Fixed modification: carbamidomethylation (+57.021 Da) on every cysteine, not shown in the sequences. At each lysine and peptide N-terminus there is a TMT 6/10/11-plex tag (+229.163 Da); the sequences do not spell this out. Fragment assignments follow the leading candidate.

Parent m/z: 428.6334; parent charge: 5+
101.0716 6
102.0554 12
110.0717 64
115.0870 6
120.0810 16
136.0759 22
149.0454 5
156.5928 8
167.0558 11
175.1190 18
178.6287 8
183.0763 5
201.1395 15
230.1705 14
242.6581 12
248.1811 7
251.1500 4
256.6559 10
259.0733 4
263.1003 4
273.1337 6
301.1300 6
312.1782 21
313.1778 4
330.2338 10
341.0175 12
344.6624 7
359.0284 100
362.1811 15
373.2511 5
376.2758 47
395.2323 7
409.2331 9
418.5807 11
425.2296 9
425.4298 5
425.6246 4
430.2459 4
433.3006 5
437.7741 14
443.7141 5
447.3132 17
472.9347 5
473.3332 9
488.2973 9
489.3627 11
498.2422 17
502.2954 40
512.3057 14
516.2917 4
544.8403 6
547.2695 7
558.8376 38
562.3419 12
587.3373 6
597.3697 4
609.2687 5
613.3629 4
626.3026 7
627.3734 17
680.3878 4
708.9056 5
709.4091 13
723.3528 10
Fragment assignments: [(175.1190, "y(1)"), (312.1782, "y(2)"), (156.5928, "y(2)²⁺"), (498.2422, "y(4)"), (626.3026, "y(5)"), (723.3528, "y(6)"), (362.1811, "y(6)²⁺"), (443.7141, "y(7)²⁺"), (373.2511, "b(3)²⁺"), (437.7741, "b(4)²⁺"), (502.2954, "b(5)²⁺"), (558.8376, "b(6)²⁺"), (627.3734, "b(7)²⁺"), (418.5807, "b(7)³⁺"), (708.9056, "b(8)²⁺"), (472.9347, "b(8)³⁺"), (609.2687, "y(5)-NH3"), (425.2296, "prec-NH3⁵⁺"), (251.1500, "int(LH)"), (273.1337, "int(HY-CO)"), (301.1300, "int(HY)"), (101.0716, "Q immonium"), (102.0554, "E immonium"), (110.0717, "H immonium"), (136.0759, "Y immonium"), (230.1705, "whole tag"), (425.4298, "prec-NH3⁵⁺ M+1")]
Candidate: SKAEELHYPQGEHR
Certainty: confident
Modifications: only the fixed ones
Elemental formula: C88[13C]8H149N25[15N]2O28
Monoisotopic mass: 2138.1274 Da
Intensity explained: 47%
Bonds covered: 10 of 13
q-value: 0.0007
Protein's organism: Rattus norvegicus
Termini: one end was not made by the enzyme

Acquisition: This one is from Rattus norvegicus. Recorded for this sample: material: adenohypophysis; multiplexed conditions: negative control and GnRH (gonadorelin) treated. The proteins underwent trypsin digestion. Note that the data were acquired on Q Exactive HF with HCD fragmentation.